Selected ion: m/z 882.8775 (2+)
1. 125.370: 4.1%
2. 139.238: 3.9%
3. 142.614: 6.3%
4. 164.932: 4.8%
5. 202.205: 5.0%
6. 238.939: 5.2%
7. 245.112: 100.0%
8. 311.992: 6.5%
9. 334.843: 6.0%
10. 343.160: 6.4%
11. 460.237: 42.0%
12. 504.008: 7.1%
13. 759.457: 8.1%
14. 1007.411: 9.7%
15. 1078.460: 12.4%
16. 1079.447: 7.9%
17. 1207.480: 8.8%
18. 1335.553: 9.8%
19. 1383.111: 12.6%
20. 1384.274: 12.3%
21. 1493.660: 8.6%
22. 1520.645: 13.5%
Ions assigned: 460.237 is y4, 1007.411 is y9, 1078.460 is y10 +A, 1207.480 is y11 +E, 1335.553 is y12 +Q, 343.160 is b3 +LND
Best hit: LNDSQEASDETDPSEK
Confidence in the match: very likely
Cleavages seen: 6 of 15
Neutral mass: 1763.740 Da

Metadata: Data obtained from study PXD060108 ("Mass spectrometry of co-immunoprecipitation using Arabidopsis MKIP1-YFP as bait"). Sample origin: Arabidopsis thaliana. Recorded for this sample: strain: Col-0; extract: anti-YFP co-immunoprecipitate. Proteolysis was carried out with trypsin. Instrument for these spectra: Q Exactive. Fragment m/z values are singly charged equivalents where a charge could be assigned, and as recorded otherwise.